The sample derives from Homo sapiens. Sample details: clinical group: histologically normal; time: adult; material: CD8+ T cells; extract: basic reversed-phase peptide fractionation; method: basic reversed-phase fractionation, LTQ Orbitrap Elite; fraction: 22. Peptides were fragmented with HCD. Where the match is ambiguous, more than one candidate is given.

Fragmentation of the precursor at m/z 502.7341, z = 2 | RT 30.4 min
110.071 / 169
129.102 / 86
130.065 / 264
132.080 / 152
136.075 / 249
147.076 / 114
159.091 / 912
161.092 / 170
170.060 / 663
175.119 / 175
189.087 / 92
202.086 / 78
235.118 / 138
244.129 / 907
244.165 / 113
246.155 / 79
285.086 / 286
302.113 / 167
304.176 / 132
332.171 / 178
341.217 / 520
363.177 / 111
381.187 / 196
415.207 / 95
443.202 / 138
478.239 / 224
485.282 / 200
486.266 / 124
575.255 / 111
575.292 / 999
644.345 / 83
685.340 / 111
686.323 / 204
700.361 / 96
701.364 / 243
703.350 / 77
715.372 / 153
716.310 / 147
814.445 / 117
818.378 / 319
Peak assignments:
m/z 575.29: y5
m/z 159.09: W immonium
m/z 244.13: y2
m/z 818.38: y7
m/z 478.24: y4
m/z 686.32: y6-NH3
m/z 381.19: y3
m/z 332.17: internal PPH
m/z 110.07: H immonium
m/z 302.11: b2
m/z 235.12: internal PH
m/z 147.08: y1
m/z 363.18: y3-H2O
m/z 703.35: y6
Best hit: WDQPPHPQ
Probability correct: 99%
Modified residues: none
Error: +2.5 ppm
Share of listed intensity explained: 50%
Cleavages seen: 7 of 7
Protein match: Protein NKG7 (NKG7, Q16617)
Observed mass: 1003.454 Da
Order not fixed by the main ion series: none